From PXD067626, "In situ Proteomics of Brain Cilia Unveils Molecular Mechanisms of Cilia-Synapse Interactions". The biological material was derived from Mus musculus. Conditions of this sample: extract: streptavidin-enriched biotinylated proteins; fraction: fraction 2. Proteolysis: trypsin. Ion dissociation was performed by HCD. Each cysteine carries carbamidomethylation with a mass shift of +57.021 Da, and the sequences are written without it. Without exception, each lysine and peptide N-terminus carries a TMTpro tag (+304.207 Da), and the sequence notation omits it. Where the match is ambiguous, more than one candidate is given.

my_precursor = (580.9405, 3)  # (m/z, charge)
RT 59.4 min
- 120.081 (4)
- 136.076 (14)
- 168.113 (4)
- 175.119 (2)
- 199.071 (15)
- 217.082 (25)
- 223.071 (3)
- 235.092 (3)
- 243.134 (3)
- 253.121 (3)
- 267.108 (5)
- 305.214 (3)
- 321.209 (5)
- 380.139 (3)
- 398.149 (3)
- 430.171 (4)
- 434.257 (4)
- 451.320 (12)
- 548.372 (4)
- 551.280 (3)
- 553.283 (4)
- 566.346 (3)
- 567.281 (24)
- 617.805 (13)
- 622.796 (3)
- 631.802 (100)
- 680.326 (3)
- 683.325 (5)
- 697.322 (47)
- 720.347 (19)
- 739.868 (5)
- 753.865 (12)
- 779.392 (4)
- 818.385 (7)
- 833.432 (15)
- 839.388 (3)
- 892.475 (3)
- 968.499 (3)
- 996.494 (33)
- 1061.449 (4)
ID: EGNDLYHEMIES
Est. probability: 99%
Also possible: none
Modified residues: only the fixed ones
Theoretical neutral mass: 1739.7997 Da
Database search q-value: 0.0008
Neutral mass: 1739.800 Da
Specificity: one end was not made by the enzyme
Peak annotations: 136.076 imm Y, 217.082 y2-H2O, 235.092 y2, 243.134 internal IE, 267.108 internal HE, 305.214 intact tag, 380.139 internal HEM-H2O, 398.149 internal HEM, 430.171 internal YHE, 434.257 b1, 567.281 b7++, 622.796 b8-H2O++, 631.802 b8++, 697.322 b9++, 720.347 b4, 753.865 b10++, 818.385 b11++, 833.432 b5, 968.499 a6, 996.494 b6